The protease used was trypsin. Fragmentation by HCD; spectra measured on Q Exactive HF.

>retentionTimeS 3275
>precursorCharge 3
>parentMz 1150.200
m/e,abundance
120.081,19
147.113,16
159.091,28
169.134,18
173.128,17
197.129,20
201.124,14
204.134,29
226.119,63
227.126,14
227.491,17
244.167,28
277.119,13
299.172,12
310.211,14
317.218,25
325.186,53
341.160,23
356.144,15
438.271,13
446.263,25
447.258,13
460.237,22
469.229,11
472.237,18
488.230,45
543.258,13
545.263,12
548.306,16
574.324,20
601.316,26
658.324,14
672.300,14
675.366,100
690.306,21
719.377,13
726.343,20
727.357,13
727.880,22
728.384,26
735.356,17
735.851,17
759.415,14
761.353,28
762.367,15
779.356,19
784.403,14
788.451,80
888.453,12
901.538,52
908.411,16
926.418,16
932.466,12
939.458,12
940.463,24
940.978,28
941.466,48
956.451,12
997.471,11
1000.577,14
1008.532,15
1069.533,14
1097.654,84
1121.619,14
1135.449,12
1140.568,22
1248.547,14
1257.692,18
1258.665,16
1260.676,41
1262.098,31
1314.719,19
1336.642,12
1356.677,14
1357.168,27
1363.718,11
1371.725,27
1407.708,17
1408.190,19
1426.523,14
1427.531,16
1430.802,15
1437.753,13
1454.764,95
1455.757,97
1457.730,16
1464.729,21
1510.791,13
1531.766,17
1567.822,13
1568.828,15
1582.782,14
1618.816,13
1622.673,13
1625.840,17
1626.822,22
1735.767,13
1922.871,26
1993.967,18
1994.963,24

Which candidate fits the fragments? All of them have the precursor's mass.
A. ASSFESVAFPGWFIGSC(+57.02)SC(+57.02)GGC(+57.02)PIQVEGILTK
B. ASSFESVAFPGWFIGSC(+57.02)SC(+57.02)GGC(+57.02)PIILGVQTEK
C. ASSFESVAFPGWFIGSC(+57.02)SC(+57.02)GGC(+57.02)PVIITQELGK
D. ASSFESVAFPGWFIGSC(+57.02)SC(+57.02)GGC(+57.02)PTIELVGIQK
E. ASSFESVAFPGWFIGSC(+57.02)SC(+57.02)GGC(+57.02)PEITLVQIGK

Which one? C, ASSFESVAFPGWFIGSC(+57.02)SC(+57.02)GGC(+57.02)PVIITQELGK. How many b and y ions does each candidate match? 11 for A, 11 for B, 18 for C, 11 for D and 13 for E.

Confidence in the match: 0.99
Peaks accounted for: 120.081 F immonium, 147.113 y1, 159.091 W immonium, 204.134 y2, 310.211 int. PVI, 317.218 y3, 341.160 int. PGW, 446.263 y4, 472.237 int. ITQE, 488.230 int. FPGW, 574.324 y5, 601.316 int. PGWFI, 675.366 y6, 690.306 b7-18, 761.353 b8-18, 779.356 b8, 788.451 y7, 901.538 y8, 908.411 b9-18, 926.418 b9, 1097.654 y10, 1248.547 b12-18, 1257.692 y11, 1262.098 y23^2, 1314.719 y12, 1371.725 y13, 1531.766 y14, 1618.816 y15, 1922.871 y18